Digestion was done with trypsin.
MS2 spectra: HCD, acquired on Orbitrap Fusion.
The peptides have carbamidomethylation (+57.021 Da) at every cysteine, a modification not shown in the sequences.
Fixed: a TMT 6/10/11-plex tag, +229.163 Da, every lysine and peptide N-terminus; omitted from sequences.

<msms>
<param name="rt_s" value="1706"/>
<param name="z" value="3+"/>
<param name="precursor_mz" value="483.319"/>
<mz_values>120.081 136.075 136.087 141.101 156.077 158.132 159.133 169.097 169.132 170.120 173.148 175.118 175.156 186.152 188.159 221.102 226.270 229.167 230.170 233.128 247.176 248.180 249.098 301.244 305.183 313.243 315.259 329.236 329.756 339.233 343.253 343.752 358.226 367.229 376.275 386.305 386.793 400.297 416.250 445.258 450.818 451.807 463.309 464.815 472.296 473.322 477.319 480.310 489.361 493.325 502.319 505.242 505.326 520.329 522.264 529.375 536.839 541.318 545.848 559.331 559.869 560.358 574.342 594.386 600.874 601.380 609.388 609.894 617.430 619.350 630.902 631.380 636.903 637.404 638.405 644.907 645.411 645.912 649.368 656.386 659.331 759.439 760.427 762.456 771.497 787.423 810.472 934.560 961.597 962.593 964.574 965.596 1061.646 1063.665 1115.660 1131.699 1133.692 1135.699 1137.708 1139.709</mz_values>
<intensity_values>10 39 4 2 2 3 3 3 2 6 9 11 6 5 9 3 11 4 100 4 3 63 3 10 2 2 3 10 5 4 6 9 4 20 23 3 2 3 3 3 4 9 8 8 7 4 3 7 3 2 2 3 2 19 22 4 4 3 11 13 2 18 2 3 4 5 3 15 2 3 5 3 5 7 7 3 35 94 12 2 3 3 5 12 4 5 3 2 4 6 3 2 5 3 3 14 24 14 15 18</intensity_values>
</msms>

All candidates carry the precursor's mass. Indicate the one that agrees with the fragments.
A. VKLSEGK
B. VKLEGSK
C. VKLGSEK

B, sequence VKLEGSK.

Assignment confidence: confident
Labelled peaks:
cleaved tag 230.170
a1 301.244
b1 329.236
b2²⁺ 343.752
y1 376.275
b3²⁺ 400.297
y2 463.309
b4²⁺ 464.815
precursor-H2O³⁺ 477.319
b5²⁺ 493.325
y3-H2O 502.319
y3 520.329
b6²⁺ 536.839
y6²⁺ 560.358
y4 649.368
y5 762.456